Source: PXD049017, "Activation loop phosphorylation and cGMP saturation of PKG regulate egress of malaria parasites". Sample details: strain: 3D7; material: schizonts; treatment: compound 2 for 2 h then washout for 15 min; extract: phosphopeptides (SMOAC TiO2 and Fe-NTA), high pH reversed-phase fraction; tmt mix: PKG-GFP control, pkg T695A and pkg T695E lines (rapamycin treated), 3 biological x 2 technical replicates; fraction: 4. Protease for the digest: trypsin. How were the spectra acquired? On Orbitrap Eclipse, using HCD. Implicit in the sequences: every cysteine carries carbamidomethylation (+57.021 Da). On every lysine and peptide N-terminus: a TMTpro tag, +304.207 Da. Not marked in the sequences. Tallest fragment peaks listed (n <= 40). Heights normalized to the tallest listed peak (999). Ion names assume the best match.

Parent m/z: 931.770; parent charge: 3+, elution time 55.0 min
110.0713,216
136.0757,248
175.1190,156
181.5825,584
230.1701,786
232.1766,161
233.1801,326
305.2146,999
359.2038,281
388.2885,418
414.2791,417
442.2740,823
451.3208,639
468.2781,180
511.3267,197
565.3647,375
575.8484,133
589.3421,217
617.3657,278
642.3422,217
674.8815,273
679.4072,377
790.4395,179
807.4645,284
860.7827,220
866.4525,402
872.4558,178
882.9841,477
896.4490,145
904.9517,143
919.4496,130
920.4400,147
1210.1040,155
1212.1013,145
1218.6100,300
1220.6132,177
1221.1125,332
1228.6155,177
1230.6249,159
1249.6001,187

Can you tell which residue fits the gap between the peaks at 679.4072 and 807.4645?
For a gap of 128.0573, the match is glutamine (Q), with residue mass 128.0586.

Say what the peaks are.
305.2146 [tag ion] | 442.2740 [b1] | 451.3208 [y1] | 414.2791 [a1] | 679.4072 [y3] | 565.3647 [y2] | 807.4645 [y4] | 617.3657 [b5-H3PO4^2] | 674.8815 [b6-H3PO4^2] | 589.3421 [b2] | 110.0713 [imm(H)] | 511.3267 [b3^2] | 1249.6001 [y8-H3PO4] | 790.4395 [y4-NH3] | 575.8484 [b4^2]

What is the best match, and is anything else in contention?
HFKET[+79.9663]DS[+79.9663]EEDQNNK
Confidence: confident
Close rivals: none